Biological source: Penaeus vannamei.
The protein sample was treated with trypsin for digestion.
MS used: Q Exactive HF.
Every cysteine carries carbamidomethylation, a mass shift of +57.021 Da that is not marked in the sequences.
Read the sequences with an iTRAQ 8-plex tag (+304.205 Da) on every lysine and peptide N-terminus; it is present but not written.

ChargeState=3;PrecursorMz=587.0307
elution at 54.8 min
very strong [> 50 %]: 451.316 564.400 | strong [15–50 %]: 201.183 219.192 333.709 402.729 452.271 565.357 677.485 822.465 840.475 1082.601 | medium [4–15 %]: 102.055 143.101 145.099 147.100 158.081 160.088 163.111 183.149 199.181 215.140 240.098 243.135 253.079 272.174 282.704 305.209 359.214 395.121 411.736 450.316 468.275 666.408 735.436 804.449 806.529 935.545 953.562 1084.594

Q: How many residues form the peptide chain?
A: Residues: 10.

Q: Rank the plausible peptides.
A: FITSSIELLK
Assignment confidence: very strong
Could also be: none

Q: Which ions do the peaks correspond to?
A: 102.055 is Imm-E; 215.140 is internal-IT; 243.135 is internal-IE; 282.704 is y2 2+; 305.209 is intact tag; 451.316 is y1; 564.400 is y2; 666.408 is b3; 677.485 is y3; 735.436 is b4-H2O; 806.529 is y4; 822.465 is b5-H2O; 840.475 is b5; 935.545 is b6-H2O; 953.562 is b6; 1082.601 is b7

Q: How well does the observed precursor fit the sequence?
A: Error -2.8 ppm vs. calculated m/z 587.0324.

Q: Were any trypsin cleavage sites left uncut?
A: There are none.

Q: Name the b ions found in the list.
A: b3, b5, b6 and b7.

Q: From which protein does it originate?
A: Chitinase (C7M84_014271, A0A423STZ3), residues 155 to 164 (not unique: other genes encoding it, 3).